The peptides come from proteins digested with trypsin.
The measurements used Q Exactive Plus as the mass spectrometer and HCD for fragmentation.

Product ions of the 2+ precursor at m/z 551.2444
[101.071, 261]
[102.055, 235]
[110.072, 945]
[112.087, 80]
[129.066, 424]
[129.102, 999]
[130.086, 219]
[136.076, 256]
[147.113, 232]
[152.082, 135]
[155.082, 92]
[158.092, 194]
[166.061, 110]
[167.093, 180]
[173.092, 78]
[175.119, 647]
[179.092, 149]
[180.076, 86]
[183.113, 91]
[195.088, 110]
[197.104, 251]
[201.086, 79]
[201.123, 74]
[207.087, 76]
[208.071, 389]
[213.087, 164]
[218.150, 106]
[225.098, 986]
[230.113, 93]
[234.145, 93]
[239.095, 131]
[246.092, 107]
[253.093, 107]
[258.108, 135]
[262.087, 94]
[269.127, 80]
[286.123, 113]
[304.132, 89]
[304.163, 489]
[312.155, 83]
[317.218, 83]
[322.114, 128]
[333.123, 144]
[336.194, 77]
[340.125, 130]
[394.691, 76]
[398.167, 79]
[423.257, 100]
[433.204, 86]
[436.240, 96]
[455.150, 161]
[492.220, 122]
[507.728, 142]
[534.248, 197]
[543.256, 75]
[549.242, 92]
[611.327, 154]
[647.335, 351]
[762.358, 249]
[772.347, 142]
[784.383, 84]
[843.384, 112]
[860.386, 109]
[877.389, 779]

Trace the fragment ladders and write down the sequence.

The neutral mass is 1100.474 Da for the 2+ precursor at m/z 551.2444.

y series read C-terminus first; origin at water plus a proton (19.018):
y1 175.119: +156.101 = R
y2 304.163: +129.044 = E
y3 433.204: +129.041 = E
y4 534.248: +101.044 = T
y5 647.335: +113.087 = L/I
y6 762.358: +115.023 = D
y7 877.389: +115.031 = D
Mass difference, last y ion to MH+: 224.09 = a gap, perhaps H + S

b ions in order from the N-terminus, measured from a proton (1.007):
b2 225.098: +224.091 = a gap, perhaps H + S
b3 340.125: +115.027 = D
b4 455.150: +115.025 = D

From these steps alone: <gap 224.091>DDLTEER. L stands for leucine or isoleucine, which have the same mass.

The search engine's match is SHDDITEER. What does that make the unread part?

Gap 224.091 -> SH (224.091)
Calculated mass 1100.473 Da; observed 1100.474 Da.

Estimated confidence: very high
Identified fragments: 225.098 -> b2+, 110.072 -> H immonium, 877.389 -> y7+, 175.119 -> y1+, 304.163 -> y2+, 647.335 -> y5+, 197.104 -> a2+, 762.358 -> y6+, 102.055 -> E immonium, 534.248 -> y4+, 158.092 -> y1-NH3+, 455.150 -> b4+, 507.728 -> y8++, 340.125 -> b3+, 322.114 -> b3-H2O+, 253.093 -> internal HD, 433.204 -> y3+, 112.087 -> R-NH3 immonium, 207.087 -> b2-H2O+